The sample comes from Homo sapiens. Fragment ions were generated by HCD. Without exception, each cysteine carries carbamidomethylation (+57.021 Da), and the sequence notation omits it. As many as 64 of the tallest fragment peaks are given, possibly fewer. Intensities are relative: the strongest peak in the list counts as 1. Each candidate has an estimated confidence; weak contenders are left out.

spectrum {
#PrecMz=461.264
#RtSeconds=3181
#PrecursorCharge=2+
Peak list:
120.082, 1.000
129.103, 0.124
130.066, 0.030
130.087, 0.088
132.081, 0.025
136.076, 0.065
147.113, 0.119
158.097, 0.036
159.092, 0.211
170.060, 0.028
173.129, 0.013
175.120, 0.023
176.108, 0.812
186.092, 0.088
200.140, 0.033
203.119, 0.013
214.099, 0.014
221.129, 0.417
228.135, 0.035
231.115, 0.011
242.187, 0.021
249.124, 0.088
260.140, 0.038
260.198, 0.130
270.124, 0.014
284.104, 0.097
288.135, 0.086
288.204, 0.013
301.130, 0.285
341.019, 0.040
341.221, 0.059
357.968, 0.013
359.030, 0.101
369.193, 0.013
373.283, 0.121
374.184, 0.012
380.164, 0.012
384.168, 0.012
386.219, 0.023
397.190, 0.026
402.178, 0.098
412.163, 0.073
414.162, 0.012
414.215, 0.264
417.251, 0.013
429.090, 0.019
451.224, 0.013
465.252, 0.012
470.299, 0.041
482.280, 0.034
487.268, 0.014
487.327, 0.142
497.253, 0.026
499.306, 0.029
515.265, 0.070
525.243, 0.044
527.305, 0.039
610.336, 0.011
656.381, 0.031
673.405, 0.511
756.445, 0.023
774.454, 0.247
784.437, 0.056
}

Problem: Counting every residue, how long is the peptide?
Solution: Residues: 7.

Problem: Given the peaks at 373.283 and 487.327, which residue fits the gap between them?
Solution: Delta = 114.044; match: asparagine (N) (residue mass 114.043).

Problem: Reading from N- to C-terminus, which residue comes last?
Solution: Lysine, symbol K.

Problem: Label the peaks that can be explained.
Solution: {"147.113": "y1 +K", "260.198": "y2 +L", "373.283": "y3 +L", "487.327": "y4 +N", "673.405": "y5 +W", "774.454": "y6 +T", "249.124": "b2 +FT", "129.103": "y1-H2O", "130.087": "y1-NH3", "242.187": "y2-H2O", "470.299": "y4-NH3", "656.381": "y5-NH3", "756.445": "y6-H2O", "231.115": "b2-H2O", "221.129": "a2", "200.140": "NL-CO internal", "228.135": "NL internal", "260.140": "TW-CO internal", "270.124": "TW-H2O internal", "288.135": "TW internal", "301.130": "WN internal", "341.221": "NLL internal", "384.168": "TWN-H2O internal", "402.178": "TWN internal", "414.215": "WNL internal", "515.265": "TWNL internal", "120.082": "imm F", "159.092": "imm W"}

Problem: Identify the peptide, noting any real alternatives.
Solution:
  FTWNLLK 0.95

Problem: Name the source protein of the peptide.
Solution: Interferon-induced protein with tetratricopeptide repeats 5 (IFIT5, Q13325), residues 20 to 26; it is shared, with other genes numbering 1.

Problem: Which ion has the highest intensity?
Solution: At m/z 120.082: imm F, corresponding to the immonium ion of phenylalanine.